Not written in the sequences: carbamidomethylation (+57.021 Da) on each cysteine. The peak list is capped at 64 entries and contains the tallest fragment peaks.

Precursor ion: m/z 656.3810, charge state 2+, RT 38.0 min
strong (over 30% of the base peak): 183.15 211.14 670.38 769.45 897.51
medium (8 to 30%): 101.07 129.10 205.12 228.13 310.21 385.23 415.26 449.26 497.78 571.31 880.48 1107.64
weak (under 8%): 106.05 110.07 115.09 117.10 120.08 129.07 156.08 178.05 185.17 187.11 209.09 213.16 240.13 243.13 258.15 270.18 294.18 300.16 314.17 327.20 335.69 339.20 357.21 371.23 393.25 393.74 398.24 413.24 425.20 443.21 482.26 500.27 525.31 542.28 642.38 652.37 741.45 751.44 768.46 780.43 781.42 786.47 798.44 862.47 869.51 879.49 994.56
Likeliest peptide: KELEAVVQPIVS
Confidence: near certain
Lower-ranked matches: none found
Modifications: none | Theoretical neutral mass: 1310.7446 Da | Error: +2.2 ppm | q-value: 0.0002 | Neutral mass: 1310.747 Da | Order not fixed by the main ion series: K1-E2
Marked peaks: y1 +S (106.05), y2 +V (205.12), y4 +PI (415.26), y6 +VQ (642.38), y7 +V (741.45), b2 +KE (258.15), b3 +L (371.23), b4 +E (500.27), b5 +A (571.31), b6 +V (670.38), b6^2+ (335.69), b7 +V (769.45), b7^2+ (385.23), b8 +Q (897.51), b8^2+ (449.26), b9 +P (994.56), b9^2+ (497.78), b10 +I (1107.64), y2-H2O (187.11), y5-H2O (525.31), b2-H2O (240.13), b4-H2O (482.26), b6-H2O (652.37), b7-H2O (751.44), b8-H2O (879.49), b8-NH3 (880.48), a8 (869.51), internal PI-CO (183.15), internal IV-CO (185.17), internal PI (211.14), internal IV (213.16), internal VQ (228.13), internal EL (243.13), internal AVV (270.18), internal EAV (300.16), internal PIV (310.21), internal LEA (314.17), internal VVQ (327.20), internal QPI (339.20), internal AVVQ (398.24), internal LEAV (413.24), internal ELEA (443.21), imm(Q) (101.07)

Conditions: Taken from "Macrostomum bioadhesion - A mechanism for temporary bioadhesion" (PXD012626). The sample was prepared from Macrostomum lignano. Experimental condition: strain: DV1; material: tail tissue; extract: deglycosylated. Peptides were generated by digestion with Lys-N. How were the spectra acquired? On Q Exactive, using HCD.